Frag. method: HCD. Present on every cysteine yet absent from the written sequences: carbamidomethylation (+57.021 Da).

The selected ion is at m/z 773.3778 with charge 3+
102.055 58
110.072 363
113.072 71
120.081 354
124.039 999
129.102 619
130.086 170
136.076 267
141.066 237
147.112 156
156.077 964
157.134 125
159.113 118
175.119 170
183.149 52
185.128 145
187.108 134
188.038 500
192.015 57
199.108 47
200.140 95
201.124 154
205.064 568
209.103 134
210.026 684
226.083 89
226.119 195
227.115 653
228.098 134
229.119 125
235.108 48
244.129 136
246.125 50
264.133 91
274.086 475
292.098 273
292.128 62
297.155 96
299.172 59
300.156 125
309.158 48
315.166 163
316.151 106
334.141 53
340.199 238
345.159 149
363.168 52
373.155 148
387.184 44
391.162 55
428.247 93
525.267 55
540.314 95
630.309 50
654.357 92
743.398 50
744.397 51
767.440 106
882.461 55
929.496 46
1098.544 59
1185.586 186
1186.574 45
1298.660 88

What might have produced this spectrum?
GM[Oxidation]SVSDLADKLSTDDLNSLIAH (prob. 99%)

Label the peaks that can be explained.
* 110.072 = immonium H
* 141.066 = b2-CH4SO
* 156.077 = y1
* 205.064 = b2
* 209.103 = y2-H2O
* 227.115 = y2
* 228.098 = b3-CH4SO
* 274.086 = b3-H2O
* 292.098 = b3
* 300.156 = DLA internal
* 315.166 = ADK internal
* 316.151 = SDL internal
* 340.199 = y3
* 363.168 = a4
* 373.155 = b4-H2O
* 391.162 = b4
* 540.314 = y5
* 654.357 = y6
* 767.440 = y7
* 882.461 = y8
* 1098.544 = y10
* 1185.586 = y11
* 1298.660 = y12

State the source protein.
MICOS complex subunit MIC60 (IMMT, Q16891), residues 386 to 407.

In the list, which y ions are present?
y1, y2, y3, y5, y6, y7, y8, y10, y11 and y12.

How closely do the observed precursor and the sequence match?
That is an error of +0.4 ppm, since the calculated m/z is 773.3775.

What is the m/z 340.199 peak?
m/z 340.199 represents y3, namely the last 3 residues (IAH), charge 1+.